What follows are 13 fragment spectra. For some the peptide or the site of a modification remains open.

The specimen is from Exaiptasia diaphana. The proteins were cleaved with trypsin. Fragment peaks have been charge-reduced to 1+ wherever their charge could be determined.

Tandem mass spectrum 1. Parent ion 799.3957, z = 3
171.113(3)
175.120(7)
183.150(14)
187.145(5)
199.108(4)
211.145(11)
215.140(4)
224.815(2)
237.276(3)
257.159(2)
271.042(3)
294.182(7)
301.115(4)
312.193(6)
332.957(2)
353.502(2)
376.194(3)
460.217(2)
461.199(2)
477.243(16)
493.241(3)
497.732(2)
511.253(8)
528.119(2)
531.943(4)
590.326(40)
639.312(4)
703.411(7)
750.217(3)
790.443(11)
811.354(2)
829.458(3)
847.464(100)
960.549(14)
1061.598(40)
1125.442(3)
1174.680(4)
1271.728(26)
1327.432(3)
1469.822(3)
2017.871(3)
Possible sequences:
1) S[+79.9663]TSASIQGDPTPITLGSIITSNR (unlikely)
2) STSAS[+79.9663]IQGDPTPITLGSIITSNR (unlikely)
3) STS[+79.9663]ASIQGDPTPITLGSIITSNR (unlikely)
4) ST[+79.9663]SASIQGDPTPITLGSIITSNR (unlikely)
The peaks do not settle the modification site.
Precursor neutral mass: 2395.165 Da
Annotation (best match): [(847.464, "y8"), (1061.598, "y10"), (590.326, "y5"), (1271.728, "y12"), (477.243, "y4"), (960.549, "y9"), (183.150, "int(PI-CO)"), (211.145, "int(PI)"), (790.443, "y7"), (294.182, "int(TPI-H2O)"), (703.411, "y6"), (175.120, "y1"), (312.193, "int(TPI)"), (187.145, "int(IT-CO)"), (215.140, "int(IT)"), (199.108, "int(PT)"), (1174.680, "y11"), (301.115, "int(QGD)"), (1125.442, "b11"), (1469.822, "y14"), (376.194, "y3"), (829.458, "y8-H2O"), (171.113, "int(LG)"), (460.217, "y4-NH3")]

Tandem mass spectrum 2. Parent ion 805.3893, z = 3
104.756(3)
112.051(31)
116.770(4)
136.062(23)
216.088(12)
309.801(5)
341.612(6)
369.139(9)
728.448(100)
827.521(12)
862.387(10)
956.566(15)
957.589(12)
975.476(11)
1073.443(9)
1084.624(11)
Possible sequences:
1) S[+79.9663]SRPSS[+79.9663]VVIQEQEVPLVIMR (unlikely)
2) S[+79.9663]SRPS[+79.9663]SVVIQEQEVPLVIMR (unlikely)
3) S[+79.9663]S[+79.9663]RPSSVVIQEQEVPLVIMR (unlikely)
4) SSRPS[+79.9663]S[+79.9663]VVIQEQEVPLVIMR (unlikely)
The peaks do not settle the modification site.
Precursor neutral mass: 2413.146 Da
Annotation (best match): [(728.448, "y6"), (956.566, "y8"), (827.521, "y7"), (975.476, "b9-H3PO4"), (1084.624, "y9"), (862.387, "b8-H3PO4"), (1073.443, "b9")]

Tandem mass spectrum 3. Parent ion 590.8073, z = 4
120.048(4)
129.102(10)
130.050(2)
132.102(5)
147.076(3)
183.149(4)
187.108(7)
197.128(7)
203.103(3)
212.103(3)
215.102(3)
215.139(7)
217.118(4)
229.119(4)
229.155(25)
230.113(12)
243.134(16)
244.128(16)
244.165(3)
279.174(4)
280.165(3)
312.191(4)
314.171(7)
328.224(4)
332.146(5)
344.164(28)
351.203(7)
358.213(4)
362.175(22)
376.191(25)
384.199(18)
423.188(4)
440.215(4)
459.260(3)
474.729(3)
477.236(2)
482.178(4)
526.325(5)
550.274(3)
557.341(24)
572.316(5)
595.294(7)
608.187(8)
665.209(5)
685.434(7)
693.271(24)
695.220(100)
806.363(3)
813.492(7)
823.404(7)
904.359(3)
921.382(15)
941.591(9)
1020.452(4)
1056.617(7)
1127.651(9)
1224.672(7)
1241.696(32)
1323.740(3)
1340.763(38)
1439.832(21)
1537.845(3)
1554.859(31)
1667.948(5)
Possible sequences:
1) RS[+79.9663]SAPNLDVVNADKQKPALTR (possible)
2) RSS[+79.9663]APNLDVVNADKQKPALTR (possible)
The peaks do not settle the modification site.
Precursor neutral mass: 2359.200 Da
Annotation (best match): [(1340.763, "y12"), (1241.696, "y11"), (1554.859, "y14"), (557.341, "y5"), (693.271, "b6"), (1439.832, "y13"), (384.199, "b4-H3PO4"), (244.128, "int(DK)"), (921.382, "b8"), (941.591, "y8"), (1127.651, "y10"), (595.294, "b6-H3PO4"), (685.434, "y6"), (813.492, "y7"), (197.128, "int(LT-H2O)"), (1224.672, "y11-NH3"), (215.139, "int(LT)"), (314.171, "int(DVV)"), (187.108, "int(DV-CO)"), (1056.617, "y9"), (823.404, "b8-H3PO4"), (1667.948, "y15"), (1020.452, "b9"), (229.119, "int(LD)"), (440.215, "int(PNLD)"), (482.178, "b4"), (279.174, "y5 2+"), (212.103, "int(PN)"), (1537.845, "y14-NH3"), (1323.740, "y12-NH3"), (215.102, "int(DV)"), (904.359, "b8-NH3"), (806.363, "b7")]

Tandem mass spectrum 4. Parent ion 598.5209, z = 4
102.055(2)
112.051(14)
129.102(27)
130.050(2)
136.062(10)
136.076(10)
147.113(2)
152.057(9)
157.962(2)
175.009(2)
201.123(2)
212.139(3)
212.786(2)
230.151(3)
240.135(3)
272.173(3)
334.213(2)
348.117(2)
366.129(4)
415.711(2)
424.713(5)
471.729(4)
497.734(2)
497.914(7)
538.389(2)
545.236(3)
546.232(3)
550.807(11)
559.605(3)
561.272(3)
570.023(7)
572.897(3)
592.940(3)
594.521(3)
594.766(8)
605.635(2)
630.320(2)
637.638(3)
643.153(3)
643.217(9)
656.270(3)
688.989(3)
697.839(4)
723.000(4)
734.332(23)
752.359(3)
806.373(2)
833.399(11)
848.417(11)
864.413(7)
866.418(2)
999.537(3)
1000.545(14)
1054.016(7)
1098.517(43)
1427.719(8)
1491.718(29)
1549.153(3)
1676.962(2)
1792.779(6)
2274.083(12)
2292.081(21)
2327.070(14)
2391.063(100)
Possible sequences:
1) KTS[+79.9663]MDEKPAM[+15.9949]EAKPDVTMGTK (likely)
2) KT[+79.9663]SMDEKPAM[+15.9949]EAKPDVTMGTK (unlikely)
The peaks do not settle the modification site.
From protein: Protein phosphatase 1 regulatory subunit 16A-like (A0A913WRA7)
Protein positions: 484-504
Precursor neutral mass: 2390.054 Da
Annotation (best match): [(2391.063, "parent"), (1491.718, "y14"), (129.102, "y1-H2O"), (848.417, "y8"), (643.217, "b5"), (1427.719, "y14-CH4SO"), (497.914, "y14 3+"), (424.713, "y8 2+"), (697.839, "y13 2+"), (230.151, "b2"), (212.139, "b2-H2O"), (545.236, "b5-H3PO4"), (866.418, "y16-NH3 2+"), (415.711, "y8-H2O 2+"), (102.055, "imm. E"), (147.113, "y1")]

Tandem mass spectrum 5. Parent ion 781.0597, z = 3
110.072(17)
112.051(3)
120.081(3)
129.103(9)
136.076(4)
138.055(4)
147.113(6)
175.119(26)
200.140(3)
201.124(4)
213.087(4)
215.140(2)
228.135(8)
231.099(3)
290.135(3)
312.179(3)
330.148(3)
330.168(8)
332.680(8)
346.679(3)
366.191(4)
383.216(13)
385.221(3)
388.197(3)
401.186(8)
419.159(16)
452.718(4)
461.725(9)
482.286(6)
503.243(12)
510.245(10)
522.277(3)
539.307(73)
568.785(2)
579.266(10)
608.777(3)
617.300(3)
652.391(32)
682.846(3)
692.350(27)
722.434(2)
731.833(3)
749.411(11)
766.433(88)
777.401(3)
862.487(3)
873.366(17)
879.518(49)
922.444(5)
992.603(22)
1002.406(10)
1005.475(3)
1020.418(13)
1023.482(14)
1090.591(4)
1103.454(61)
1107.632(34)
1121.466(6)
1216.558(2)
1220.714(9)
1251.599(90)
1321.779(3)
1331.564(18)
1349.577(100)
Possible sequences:
1) DRTHS[+79.9663]ITETLDLLNLGVAHR (confident)
Modifications: phosphorylation on S5
From protein: Auxilin (A0A913YYP7)
Protein positions: 862-881
Precursor neutral mass: 2340.157 Da
Order not shown by the fragments: D1-H4, S5-E8
Annotation: [(1349.577, "b11"), (1251.599, "b11-H3PO4"), (766.433, "y7"), (539.307, "y5"), (1103.454, "b9-H2O"), (879.518, "y8"), (1107.632, "y10"), (652.391, "y6"), (692.350, "b6-H3PO4"), (175.119, "y1"), (992.603, "y9"), (1331.564, "b11-H2O"), (110.072, "imm. H"), (873.366, "b7-H2O"), (1023.482, "b9-H3PO4"), (1020.418, "b8"), (383.216, "y3"), (749.411, "y7-NH3"), (1002.406, "b8-H2O"), (579.266, "b5-H3PO4"), (510.245, "b4"), (461.725, "b8-H3PO4 2+"), (1220.714, "y11"), (330.168, "int(TLD)"), (228.135, "int(LN)"), (482.286, "y4"), (1121.466, "b9"), (922.444, "b8-H3PO4"), (213.087, "int(TE-H2O)"), (366.191, "y3-NH3"), (682.846, "b12-H3PO4 2+"), (608.777, "b10-H2O 2+"), (862.487, "y8-NH3"), (522.277, "y5-NH3"), (200.140, "int(LN-CO)"), (731.833, "b12 2+"), (231.099, "int(TE)"), (312.179, "y2"), (346.679, "b6-H3PO4 2+"), (290.135, "b5-H3PO4 2+"), (568.785, "b10-H3PO4 2+"), (215.140, "int(IT)")]

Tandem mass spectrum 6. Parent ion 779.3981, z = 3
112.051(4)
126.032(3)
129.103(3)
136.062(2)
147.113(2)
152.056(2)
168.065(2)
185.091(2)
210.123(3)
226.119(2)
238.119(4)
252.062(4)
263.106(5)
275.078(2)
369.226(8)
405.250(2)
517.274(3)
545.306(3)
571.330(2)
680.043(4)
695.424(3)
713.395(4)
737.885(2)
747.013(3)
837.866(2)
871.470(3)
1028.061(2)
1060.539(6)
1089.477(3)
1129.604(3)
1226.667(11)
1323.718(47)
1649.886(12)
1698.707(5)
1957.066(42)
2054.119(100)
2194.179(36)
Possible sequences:
1) TT[+79.9663]PPPLPQTPPPAEHNLVPPR (likely)
2) T[+79.9663]TPPPLPQTPPPAEHNLVPPR (unlikely)
The peaks do not settle the modification site.
From protein: Rho GTPase-activating protein 26 (A0A913YFY7)
Protein positions: 861-881
Precursor neutral mass: 2335.172 Da
Annotation (best match): [(2054.119, "y19"), (1323.718, "y12"), (1957.066, "y18"), (1649.886, "y15"), (1226.667, "y11"), (369.226, "y3"), (695.424, "y6"), (1129.604, "y10"), (405.250, "int(PPPL)"), (226.119, "int(PQ)"), (185.091, "b2-H3PO4")]

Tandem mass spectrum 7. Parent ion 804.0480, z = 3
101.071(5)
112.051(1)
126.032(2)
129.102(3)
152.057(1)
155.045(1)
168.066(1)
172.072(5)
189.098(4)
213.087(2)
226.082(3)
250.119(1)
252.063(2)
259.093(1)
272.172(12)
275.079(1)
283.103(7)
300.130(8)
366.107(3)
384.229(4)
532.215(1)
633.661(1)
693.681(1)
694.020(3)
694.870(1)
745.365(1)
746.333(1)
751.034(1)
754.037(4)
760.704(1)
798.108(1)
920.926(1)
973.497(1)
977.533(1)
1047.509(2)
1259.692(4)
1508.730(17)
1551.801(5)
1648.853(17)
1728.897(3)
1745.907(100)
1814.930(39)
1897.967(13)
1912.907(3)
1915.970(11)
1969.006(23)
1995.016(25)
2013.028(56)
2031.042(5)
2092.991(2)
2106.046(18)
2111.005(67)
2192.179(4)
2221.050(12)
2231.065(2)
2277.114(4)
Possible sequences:
1) GNQPTS[+79.9663]PPYENQLHPLREPR (confident)
Modifications: phosphorylation on S6
From protein: BHLH domain-containing protein (A0A913X5J0)
Protein positions: 389-408
Precursor neutral mass: 2409.122 Da
Order not shown by the fragments: G1-N2, P4-T5, N11-H14, P15-E18, P19-R20
Annotation: [(1745.907, "y14"), (2111.005, "y17"), (2013.028, "y17-H3PO4"), (1814.930, "y15-H3PO4"), (1648.853, "y13"), (272.172, "y2"), (2221.050, "y18-H2O"), (1915.970, "y16-H3PO4"), (300.130, "b3"), (283.103, "b3-NH3"), (172.072, "b2"), (101.071, "imm. Q"), (1551.801, "y12"), (1259.692, "y10"), (384.229, "y6 2+"), (366.107, "int(PTS[+79.9663])"), (1912.907, "y15"), (2092.991, "y17-H2O"), (694.870, "y11 2+"), (155.045, "b2-NH3")]

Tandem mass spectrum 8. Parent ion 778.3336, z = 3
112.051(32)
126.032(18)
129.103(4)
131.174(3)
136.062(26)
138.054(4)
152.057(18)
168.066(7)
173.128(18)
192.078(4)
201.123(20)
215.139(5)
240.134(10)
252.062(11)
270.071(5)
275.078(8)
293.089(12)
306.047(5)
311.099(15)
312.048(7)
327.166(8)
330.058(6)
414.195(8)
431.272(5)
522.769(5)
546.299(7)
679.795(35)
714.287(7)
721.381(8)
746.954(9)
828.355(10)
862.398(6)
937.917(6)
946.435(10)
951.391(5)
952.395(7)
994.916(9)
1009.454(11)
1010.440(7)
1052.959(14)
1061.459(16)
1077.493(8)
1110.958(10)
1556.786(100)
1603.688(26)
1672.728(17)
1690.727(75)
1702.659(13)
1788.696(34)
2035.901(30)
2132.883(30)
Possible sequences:
1) LSGSSLSS[+79.9663]DDNLSQNSDDKQR (likely)
2) LSGSSLSSDDNLS[+79.9663]QNSDDKQR (unlikely)
3) LSGSSLS[+79.9663]SDDNLSQNSDDKQR (unlikely)
The peaks do not settle the modification site.
From protein: PH domain-containing protein (A0A913XK91)
Protein positions: 155-175
Precursor neutral mass: 2331.979 Da
Annotation (best match): [(1690.727, "y15-H3PO4"), (1788.696, "y15"), (2132.883, "y19"), (1603.688, "y14-H3PO4"), (201.123, "b2"), (173.128, "a2"), (1061.459, "y20-H3PO4 2+"), (240.134, "b3-H2O"), (994.916, "y17 2+"), (1077.493, "y9"), (327.166, "b4-H2O"), (414.195, "b5-H2O"), (546.299, "y4"), (862.398, "y7"), (431.272, "y3"), (951.391, "y16 2+")]

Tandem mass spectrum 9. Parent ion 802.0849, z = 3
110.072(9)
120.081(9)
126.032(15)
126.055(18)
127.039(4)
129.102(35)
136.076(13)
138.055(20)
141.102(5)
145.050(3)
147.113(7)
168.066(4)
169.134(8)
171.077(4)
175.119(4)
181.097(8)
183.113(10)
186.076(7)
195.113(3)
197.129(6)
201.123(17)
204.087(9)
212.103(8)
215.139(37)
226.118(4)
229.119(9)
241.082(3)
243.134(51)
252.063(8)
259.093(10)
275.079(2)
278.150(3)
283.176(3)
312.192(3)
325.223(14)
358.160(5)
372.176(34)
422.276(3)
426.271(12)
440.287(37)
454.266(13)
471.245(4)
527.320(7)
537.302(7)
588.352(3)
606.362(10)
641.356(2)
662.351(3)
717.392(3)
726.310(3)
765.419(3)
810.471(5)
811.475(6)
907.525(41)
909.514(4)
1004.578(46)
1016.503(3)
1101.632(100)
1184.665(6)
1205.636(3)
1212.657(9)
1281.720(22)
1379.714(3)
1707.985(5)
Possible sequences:
1) LEEVEPVKTPT[+79.9663]PPPPSVSPPVK (probable)
2) LEEVEPVKT[+79.9663]PTPPPPSVSPPVK (unlikely)
The peaks do not settle the modification site.
Modifications: phosphorylation on T11
From protein: Eukaryotic translation initiation factor 4 gamma 2 (A0A913Y3F8)
Protein positions: 278-299
Precursor neutral mass: 2403.233 Da
Order not shown by the fragments: L1-E2, E5-T11, P15-V17, P19-V21
Annotation (best match): [(1101.632, "y11"), (243.134, "b2"), (1004.578, "y10"), (907.525, "y9"), (440.287, "y4"), (215.139, "a2"), (129.102, "y1-H2O"), (372.176, "b3"), (1281.720, "y13-H3PO4"), (201.123, "int(EV-CO)"), (325.223, "y3-H2O"), (454.266, "y9 2+"), (426.271, "int(PVKT)"), (259.093, "int(EE)"), (229.119, "int(EV)"), (169.134, "int(PV-CO)"), (527.320, "y5"), (147.113, "y1"), (1184.665, "y12-H3PO4"), (197.129, "int(PV)"), (810.471, "y8"), (358.160, "int(EEV)"), (471.245, "b4"), (1205.636, "b11-H3PO4"), (195.113, "int(PP)"), (241.082, "int(EE-H2O)"), (422.276, "y4-H2O")]

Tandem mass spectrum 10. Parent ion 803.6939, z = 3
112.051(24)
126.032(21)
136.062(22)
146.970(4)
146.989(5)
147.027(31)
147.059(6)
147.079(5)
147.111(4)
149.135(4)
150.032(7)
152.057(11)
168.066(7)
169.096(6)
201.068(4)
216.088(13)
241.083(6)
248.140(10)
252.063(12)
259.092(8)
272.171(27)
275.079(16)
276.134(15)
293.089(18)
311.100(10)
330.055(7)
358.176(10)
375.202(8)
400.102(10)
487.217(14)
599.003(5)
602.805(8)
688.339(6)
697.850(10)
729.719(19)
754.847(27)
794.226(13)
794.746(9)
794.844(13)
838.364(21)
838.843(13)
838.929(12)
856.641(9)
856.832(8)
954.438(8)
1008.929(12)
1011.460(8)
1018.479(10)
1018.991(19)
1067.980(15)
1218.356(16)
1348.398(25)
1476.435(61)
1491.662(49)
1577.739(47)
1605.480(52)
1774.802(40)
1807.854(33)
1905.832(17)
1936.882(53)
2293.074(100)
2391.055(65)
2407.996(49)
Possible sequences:
1) QFVEMVSGNDSEVRPSAHS[+79.9663]PR (likely)
2) QFVEMVSGNDS[+79.9663]EVRPSAHSPR (unlikely)
3) QFVEMVSGNDSEVRPS[+79.9663]AHSPR (unlikely)
The peaks do not settle the modification site.
From protein: Ran-binding protein 9 (A0A913Y7Z5)
Protein positions: 314-334
Precursor neutral mass: 2408.060 Da
Annotation (best match): [(1936.882, "y18-H3PO4"), (1577.739, "y15-H3PO4"), (1774.802, "y16"), (1807.854, "y17-H3PO4"), (272.171, "y2"), (838.364, "y15 2+"), (1905.832, "y17"), (276.134, "b2"), (487.217, "b4-NH3"), (794.844, "y14 2+"), (1008.929, "y18-H2O 2+"), (248.140, "a2"), (1018.479, "y19-H3PO4 2+"), (358.176, "b3-NH3"), (375.202, "b3")]

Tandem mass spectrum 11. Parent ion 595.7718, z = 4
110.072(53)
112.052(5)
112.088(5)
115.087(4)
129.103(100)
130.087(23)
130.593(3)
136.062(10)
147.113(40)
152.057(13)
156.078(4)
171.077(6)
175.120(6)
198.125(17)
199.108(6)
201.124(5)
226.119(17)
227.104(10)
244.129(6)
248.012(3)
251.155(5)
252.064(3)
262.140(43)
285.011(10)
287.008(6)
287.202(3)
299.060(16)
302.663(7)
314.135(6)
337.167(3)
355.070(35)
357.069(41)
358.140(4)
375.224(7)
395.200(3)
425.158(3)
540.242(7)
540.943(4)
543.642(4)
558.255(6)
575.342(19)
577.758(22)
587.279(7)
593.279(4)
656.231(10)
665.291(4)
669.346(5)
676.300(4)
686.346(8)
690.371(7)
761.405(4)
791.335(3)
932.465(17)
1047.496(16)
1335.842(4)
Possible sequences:
1) KS[+79.9663]STGDKPESVHDGNADSLLDK (possible)
2) KSS[+79.9663]TGDKPESVHDGNADSLLDK (unlikely)
3) KSST[+79.9663]GDKPESVHDGNADSLLDK (unlikely)
The peaks do not settle the modification site.
From protein: E3 SUMO-protein ligase RanBP2-like (A0A913XRX9)
Protein positions: 2558-2579
Precursor neutral mass: 2379.058 Da
Annotation (best match): [(129.103, "y1-H2O"), (110.072, "imm. H"), (262.140, "y2"), (147.113, "y1"), (130.087, "y1-NH3"), (575.342, "y5"), (198.125, "b2-H3PO4"), (932.465, "y9"), (1047.496, "y10"), (656.231, "b6"), (227.104, "int(PE)"), (686.346, "b7-H3PO4"), (690.371, "y6"), (375.224, "y3"), (558.255, "b6-H3PO4"), (314.135, "int(PES)"), (244.129, "y2-H2O"), (199.108, "int(PE-CO)"), (201.124, "int(SL)"), (761.405, "y7"), (665.291, "int(PESVHD)")]

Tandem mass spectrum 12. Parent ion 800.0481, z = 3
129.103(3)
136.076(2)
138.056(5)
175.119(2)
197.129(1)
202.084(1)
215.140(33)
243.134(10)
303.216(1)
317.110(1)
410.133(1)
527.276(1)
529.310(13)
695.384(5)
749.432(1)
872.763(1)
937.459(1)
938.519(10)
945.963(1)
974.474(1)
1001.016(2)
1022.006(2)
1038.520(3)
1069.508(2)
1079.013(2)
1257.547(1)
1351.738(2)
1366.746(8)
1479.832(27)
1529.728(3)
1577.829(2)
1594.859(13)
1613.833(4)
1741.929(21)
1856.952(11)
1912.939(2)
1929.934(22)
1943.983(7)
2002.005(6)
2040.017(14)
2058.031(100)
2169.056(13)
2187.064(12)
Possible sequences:
1) LEGGSDFDLSILDRSPS[+79.9663]PERK (probable)
2) LEGGSDFDLSILDRS[+79.9663]PSPERK (unlikely)
The peaks do not settle the modification site.
Modifications: phosphorylation on S17
Precursor neutral mass: 2397.122 Da
Order not shown by the fragments: L1-E2, G3-D8, L9-S17, P18-E19, R20-K21
Annotation (best match): [(2058.031, "y19-H3PO4"), (215.140, "a2"), (1479.832, "y13-H3PO4"), (1741.929, "y15-H3PO4"), (529.310, "y4"), (1594.859, "y14-H3PO4"), (2187.064, "y20-H3PO4"), (1856.952, "y16-H3PO4"), (938.519, "y8-H3PO4"), (243.134, "b2"), (1366.746, "y12-H3PO4"), (1943.983, "y17-H3PO4"), (695.384, "y6-H3PO4"), (129.103, "y1-H2O"), (1001.016, "y18-H3PO4 2+"), (1577.829, "y13"), (1069.508, "y19-H2O 2+"), (317.110, "int(GGSD)"), (303.216, "y2"), (527.276, "y9-H3PO4 2+"), (202.084, "int(GGS)")]

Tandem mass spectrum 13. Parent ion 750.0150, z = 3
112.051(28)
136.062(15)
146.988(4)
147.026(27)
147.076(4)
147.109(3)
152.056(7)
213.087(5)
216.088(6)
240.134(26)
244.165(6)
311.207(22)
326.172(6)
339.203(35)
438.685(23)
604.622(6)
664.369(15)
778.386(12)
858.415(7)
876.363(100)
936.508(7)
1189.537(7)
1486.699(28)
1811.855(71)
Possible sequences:
1) LGS[+79.9663]VPDIPAESLLPSSGHS[+79.9663]PK (likely)
2) LGS[+79.9663]VPDIPAESLLPSS[+79.9663]GHSPK (unlikely)
3) LGS[+79.9663]VPDIPAESLLPS[+79.9663]SGHSPK (unlikely)
The peaks do not settle the modification site.
From protein: Uncharacterized protein (A0A913Y7Q5)
Protein positions: 172-192
Precursor neutral mass: 2247.023 Da
Annotation (best match): [(876.363, "y8"), (1811.855, "y17"), (339.203, "b4-H3PO4"), (1486.699, "y14"), (240.134, "b3-H3PO4"), (438.685, "y8 2+"), (664.369, "b7-H3PO4"), (778.386, "y8-H3PO4"), (326.172, "int(PDI)"), (244.165, "y2"), (213.087, "int(PD)")]